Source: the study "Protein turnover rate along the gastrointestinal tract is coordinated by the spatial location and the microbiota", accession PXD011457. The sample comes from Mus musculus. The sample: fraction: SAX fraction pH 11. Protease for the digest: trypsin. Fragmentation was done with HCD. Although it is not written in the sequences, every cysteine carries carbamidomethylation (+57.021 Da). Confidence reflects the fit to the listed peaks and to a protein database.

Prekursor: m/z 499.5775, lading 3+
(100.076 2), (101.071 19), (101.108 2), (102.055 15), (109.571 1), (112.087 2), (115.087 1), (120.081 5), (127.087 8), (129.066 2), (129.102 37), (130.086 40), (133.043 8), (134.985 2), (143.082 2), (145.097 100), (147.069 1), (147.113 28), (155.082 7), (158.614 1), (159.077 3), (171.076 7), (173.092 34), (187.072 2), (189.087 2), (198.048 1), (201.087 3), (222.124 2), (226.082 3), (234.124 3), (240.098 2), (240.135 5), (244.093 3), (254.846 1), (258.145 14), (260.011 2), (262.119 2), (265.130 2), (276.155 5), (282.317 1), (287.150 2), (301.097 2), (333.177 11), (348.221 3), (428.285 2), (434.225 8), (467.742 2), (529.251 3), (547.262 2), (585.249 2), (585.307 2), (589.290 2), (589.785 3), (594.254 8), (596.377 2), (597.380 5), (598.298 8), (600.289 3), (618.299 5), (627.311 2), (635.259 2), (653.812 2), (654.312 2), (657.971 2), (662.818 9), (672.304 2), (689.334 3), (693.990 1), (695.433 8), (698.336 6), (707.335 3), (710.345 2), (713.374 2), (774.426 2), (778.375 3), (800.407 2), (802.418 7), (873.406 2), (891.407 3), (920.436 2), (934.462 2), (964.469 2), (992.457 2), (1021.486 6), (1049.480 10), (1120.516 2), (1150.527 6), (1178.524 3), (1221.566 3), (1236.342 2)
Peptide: TAENFRALCTGEK, probability 99%
Modifications: only the fixed ones | Monoisotopic mass: 1495.7089 Da | Backbone bonds with an ion: 11 of 12 | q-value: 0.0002
Assigned peaks:
147.113  y1
276.155  y2
333.177  y3
434.225  y4
594.254  y5
707.335  y6
778.375  y7
467.742  y8²⁺
598.298  y10²⁺
662.818  y11²⁺
698.336  y12²⁺
173.092  b2
1221.566  b11
129.102  y1-H2O
130.086  y1-NH3
258.145  y2-H2O
689.334  y6-H2O
589.290  y10-H2O²⁺
589.785  y10-NH3²⁺
653.812  y11-H2O²⁺
155.082  b2-H2O
145.097  a2
159.077  internal TG
187.072  internal GE
201.087  internal AE
226.082  internal EN-H2O
234.124  internal NF-CO
244.093  internal EN
262.119  internal NF
547.262  internal ENFR
101.108  imm. K
102.055  imm. E
112.087  imm. R-NH3
120.081  imm. F
133.043  imm. C(cam)
654.312  y11-H2O²⁺ 13C